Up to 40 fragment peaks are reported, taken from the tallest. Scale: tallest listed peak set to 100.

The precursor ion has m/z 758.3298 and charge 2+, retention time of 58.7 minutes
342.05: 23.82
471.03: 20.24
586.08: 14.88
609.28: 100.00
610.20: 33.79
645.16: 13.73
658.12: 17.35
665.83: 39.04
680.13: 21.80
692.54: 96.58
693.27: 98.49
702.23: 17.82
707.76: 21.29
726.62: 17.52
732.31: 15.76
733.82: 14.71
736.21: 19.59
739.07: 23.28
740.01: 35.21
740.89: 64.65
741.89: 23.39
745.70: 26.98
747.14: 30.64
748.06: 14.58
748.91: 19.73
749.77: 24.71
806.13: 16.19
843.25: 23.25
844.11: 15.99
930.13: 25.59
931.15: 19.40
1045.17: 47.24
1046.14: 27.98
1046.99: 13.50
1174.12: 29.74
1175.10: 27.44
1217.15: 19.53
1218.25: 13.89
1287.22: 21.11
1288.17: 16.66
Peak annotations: y5 (680.13), y6 +Y (843.25), y7 +S (930.13), y8 +D (1045.17), y9 +E (1174.12), y10 +L (1287.22), y11²⁺ +P (693.27), b3 +MPL (342.05), b4 +E (471.03), b5 +D (586.08), y6 13C (844.11), y7 13C (931.15), y8 13C (1046.14), y9 13C (1175.10), y10 13C (1288.17)
Best candidate: MPLEDSYWESMK (near certain, 99%)
Elemental formula: C67H98N14O22S2 | Precursor error: +1.9 ppm | Intensity explained: 37% | Backbone bonds with an ion: 7 of 11 | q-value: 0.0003 | Measured neutral mass: 1514.645 Da | Residues the ladder does not order: W8-K12

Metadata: Proteins were digested with trypsin. Ion dissociation was performed by CID. Low-resolution MS/MS; allow 0.5 m/z on fragment masses.